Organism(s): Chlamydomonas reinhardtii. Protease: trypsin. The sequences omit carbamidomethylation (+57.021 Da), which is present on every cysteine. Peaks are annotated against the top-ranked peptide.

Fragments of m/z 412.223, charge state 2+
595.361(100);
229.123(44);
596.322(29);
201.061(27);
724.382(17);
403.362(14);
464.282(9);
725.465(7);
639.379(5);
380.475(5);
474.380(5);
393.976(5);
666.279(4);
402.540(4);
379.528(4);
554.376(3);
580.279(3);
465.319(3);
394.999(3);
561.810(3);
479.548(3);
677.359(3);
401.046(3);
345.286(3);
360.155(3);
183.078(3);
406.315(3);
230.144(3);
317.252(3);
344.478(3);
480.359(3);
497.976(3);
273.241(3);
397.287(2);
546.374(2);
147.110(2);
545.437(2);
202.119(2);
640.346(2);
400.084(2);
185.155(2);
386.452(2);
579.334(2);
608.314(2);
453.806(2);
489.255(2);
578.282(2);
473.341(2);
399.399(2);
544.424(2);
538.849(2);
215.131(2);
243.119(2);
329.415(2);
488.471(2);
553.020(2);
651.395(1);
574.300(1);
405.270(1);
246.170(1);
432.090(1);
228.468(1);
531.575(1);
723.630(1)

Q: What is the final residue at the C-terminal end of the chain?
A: K (lysine).

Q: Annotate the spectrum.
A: 147.110 -> y1 | 229.123 -> b2 | 360.155 -> b3 | 464.282 -> y4 | 578.282 -> b5 | 595.361 -> y5 | 677.359 -> b6 | 724.382 -> y6

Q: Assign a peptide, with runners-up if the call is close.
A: VEMFAVK, probability 0.99

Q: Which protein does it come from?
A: ARID domain-containing protein (CHLRE_12g508050v5, A0A2K3D2T6), residues 593 to 599.